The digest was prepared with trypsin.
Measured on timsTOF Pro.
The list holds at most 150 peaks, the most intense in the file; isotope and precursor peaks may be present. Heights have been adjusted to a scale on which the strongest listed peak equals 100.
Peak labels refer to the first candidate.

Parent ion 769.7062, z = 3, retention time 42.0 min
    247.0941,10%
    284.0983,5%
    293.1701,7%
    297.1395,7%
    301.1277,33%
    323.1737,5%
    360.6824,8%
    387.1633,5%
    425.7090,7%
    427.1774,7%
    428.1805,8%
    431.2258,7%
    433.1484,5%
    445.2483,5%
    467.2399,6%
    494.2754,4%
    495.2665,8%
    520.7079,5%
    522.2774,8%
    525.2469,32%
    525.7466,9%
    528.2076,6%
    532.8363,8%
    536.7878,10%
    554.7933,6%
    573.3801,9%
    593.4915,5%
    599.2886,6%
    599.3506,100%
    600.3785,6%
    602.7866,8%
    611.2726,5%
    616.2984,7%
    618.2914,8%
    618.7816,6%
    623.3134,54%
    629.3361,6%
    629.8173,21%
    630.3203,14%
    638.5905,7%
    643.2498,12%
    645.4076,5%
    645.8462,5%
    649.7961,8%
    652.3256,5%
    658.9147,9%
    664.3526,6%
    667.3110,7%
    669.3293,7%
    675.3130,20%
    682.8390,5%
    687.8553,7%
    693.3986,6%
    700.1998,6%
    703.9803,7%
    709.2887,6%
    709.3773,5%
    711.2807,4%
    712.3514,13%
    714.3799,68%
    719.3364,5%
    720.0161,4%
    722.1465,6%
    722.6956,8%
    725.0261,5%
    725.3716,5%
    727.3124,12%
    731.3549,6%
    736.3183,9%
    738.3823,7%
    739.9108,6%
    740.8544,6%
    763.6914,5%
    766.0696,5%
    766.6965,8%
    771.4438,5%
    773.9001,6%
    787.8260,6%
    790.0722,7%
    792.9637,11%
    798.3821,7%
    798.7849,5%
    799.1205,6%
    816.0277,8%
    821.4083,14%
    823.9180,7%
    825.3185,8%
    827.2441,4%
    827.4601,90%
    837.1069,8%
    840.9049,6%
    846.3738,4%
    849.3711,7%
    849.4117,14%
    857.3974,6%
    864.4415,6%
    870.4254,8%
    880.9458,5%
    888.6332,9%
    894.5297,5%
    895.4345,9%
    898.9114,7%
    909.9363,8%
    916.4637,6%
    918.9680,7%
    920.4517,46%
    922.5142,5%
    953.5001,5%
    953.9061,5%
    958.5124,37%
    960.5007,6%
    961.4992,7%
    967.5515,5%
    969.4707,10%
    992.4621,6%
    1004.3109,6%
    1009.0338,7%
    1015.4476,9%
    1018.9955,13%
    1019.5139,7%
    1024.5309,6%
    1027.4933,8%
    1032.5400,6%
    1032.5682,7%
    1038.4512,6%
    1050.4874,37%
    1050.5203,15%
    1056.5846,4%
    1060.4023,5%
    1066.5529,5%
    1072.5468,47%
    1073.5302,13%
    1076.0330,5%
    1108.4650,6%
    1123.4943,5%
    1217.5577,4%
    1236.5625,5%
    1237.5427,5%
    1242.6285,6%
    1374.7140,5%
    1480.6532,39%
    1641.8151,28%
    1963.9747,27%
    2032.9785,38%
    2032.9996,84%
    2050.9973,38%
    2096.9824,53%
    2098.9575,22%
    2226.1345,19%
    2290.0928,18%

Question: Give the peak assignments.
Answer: 599.3506 y5+, 827.4601 y7+, 714.3799 y6+, 623.3134 b6+, 1072.5468 y9+, 920.4517 b9+, 1480.6532 b13+, 958.5124 y8+, 525.2469 b10++, 629.8173 y10++, 675.3130 b12++, 630.3203 y10++ M+1, 849.4117 b8+, 536.7878 y9++, 525.7466 b10++ M+1, 360.6824 b7++, 618.2914 b11++, 898.9114 y15-NH3++, 763.6914 prec-H2O+++, 494.2754 b5+, 846.3738 b15-NH3++, 1217.5577 b11-H2O+

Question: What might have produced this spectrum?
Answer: HGTVVEPEAEWNMLDPDVLR
Probability correct: 99%

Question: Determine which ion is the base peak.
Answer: The ion y5+ accounts for m/z 599.3506: the last 5 residues (PDVLR), charge 1+.

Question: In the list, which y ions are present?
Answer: y5, y6, y7, y8, y9 and y10.